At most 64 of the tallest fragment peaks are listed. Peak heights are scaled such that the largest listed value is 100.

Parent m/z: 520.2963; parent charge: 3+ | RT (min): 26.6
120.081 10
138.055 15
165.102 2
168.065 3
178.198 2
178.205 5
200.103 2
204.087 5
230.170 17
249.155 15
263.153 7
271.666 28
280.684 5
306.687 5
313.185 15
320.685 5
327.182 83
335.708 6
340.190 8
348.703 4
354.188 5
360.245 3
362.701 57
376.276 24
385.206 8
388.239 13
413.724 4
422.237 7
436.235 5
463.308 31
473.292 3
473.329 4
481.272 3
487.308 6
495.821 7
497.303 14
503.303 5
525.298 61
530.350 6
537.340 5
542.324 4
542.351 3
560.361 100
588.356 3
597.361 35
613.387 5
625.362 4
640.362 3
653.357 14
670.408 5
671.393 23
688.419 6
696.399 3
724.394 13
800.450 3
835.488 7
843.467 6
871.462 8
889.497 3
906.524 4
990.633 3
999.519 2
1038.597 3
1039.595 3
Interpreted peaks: 376.276: y1 +K[TMT6plex], 463.308: y2 +S, 560.361: y3 +P, 280.684: y3²⁺, 688.419: y4 +Q, 835.488: y5 +F, 906.524: y6 +A, 388.239: b2 +[TMT6plex]-GT, 525.298: b3 +H, 263.153: b3²⁺, 653.357: b4 +Q, 327.182: b4²⁺, 724.394: b5 +A, 362.701: b5²⁺, 871.462: b6 +F, 436.235: b6²⁺, 999.519: b7 +Q, 542.351: y3-H2O, 670.408: y4-H2O, 671.393: y4-NH3, 335.708: y4-H2O²⁺, 889.497: y6-NH3, 354.188: b5-NH3²⁺, 360.245: a2, 497.303: a3, 625.362: a4, 696.399: a5, 843.467: a6, 200.103: int QA, 120.081: Imm-F, 230.170: cleaved tag
Interpretation: [TMT6plex]-GTHQAFQPSK[TMT6plex]
Assignment confidence: 99%
Alternatives: n/a
Modified residues: a TMT 6/10/11-plex tag on the N-terminus and a TMT 6/10/11-plex tag on K10
Elemental formula: C64[13C]8H113N17[15N]2O19
Matched intensity: 70%
Taxon: Mus musculus
Precursor neutral mass: 1557.867 Da
Order not fixed by the main ion series: G1-T2

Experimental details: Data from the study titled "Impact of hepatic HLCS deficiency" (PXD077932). The sample was prepared from Mus musculus. Digestion: trypsin. Measured on Orbitrap Fusion Lumos (HCD).